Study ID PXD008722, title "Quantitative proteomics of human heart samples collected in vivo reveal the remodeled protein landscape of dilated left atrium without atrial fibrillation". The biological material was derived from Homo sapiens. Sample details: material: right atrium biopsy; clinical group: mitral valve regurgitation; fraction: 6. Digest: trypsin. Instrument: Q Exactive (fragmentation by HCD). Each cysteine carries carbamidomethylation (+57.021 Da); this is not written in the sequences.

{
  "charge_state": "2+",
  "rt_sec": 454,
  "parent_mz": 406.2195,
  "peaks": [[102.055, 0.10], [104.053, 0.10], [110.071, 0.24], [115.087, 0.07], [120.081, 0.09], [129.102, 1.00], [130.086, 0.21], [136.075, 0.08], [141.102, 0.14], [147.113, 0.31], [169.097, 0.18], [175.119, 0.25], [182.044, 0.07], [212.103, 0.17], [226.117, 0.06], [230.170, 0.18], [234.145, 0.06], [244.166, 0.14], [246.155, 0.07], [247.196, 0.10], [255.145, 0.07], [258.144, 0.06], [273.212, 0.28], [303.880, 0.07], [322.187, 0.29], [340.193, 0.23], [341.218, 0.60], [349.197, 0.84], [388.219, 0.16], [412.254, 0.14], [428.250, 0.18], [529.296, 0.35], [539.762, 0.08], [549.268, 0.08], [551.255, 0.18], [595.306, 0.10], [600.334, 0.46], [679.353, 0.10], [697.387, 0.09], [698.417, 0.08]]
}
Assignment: GGPATSPPK - 98%
Theoretical neutral mass: 810.4236 Da | Precursor error: +1.1 ppm | Share of listed intensity explained: 62% | Backbone bonds with an ion: 7 of 8 | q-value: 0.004 | Organism: Homo sapiens | Measured neutral mass: 810.424 Da
Peak identities: {"y1-H2O": 129.102, "y1-NH3": 130.086, "int PA-CO": 141.102, "y1": 147.113, "int PA": 169.097, "b3": 212.103, "int GPA": 226.117, "y2": 244.166, "y7-H2O++": 340.193, "y3": 341.218, "y7++": 349.197, "y4": 428.250, "y5": 529.296, "y6": 600.334, "y7": 697.387}